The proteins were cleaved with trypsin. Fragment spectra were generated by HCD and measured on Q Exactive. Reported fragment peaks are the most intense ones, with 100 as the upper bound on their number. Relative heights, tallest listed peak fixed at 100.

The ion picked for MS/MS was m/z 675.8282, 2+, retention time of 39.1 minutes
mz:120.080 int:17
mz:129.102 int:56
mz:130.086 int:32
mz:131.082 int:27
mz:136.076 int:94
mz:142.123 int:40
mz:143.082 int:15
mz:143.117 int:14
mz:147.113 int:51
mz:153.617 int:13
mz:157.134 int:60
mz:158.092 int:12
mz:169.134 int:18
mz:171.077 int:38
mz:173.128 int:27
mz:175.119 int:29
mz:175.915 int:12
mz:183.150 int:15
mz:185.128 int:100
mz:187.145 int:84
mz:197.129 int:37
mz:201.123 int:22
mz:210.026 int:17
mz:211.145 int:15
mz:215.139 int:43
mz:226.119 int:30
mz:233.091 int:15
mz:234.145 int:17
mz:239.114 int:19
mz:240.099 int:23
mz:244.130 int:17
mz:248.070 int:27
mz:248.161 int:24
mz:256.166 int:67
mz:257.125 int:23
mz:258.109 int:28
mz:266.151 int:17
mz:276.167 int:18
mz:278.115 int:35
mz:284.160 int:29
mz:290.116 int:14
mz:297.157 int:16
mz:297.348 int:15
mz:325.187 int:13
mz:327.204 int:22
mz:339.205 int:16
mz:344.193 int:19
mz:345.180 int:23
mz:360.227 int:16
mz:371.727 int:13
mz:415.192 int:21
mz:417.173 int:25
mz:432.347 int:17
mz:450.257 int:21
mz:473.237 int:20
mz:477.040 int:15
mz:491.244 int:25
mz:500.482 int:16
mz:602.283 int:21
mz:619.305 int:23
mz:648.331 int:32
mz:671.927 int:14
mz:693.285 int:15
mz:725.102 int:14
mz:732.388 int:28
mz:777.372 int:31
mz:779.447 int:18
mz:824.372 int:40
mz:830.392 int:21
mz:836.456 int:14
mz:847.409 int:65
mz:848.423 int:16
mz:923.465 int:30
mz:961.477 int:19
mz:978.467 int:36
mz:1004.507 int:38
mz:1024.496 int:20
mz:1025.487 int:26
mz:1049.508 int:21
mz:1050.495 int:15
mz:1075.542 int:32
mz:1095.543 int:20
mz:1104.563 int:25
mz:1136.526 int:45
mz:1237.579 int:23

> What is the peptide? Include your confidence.
ITSAMDLQEQSK, probability 0.90

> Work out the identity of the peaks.
129.10 (y1-H2O) | 130.09 (y1-NH3) | 147.11 (y1) | 187.15 (a2) | 197.13 (b2-H2O) | 215.14 (b2) | 234.15 (y2) | 284.16 (b3-H2O) | 290.12 (int(SAM)) | 344.19 (y3-H2O) | 345.18 (y3-NH3) | 473.24 (y4-H2O) | 491.24 (y4) | 602.28 (y5-NH3) | 619.31 (y5) | 732.39 (y6) | 830.39 (y7-NH3) | 847.41 (y7) | 1136.53 (y10) | 1237.58 (y11)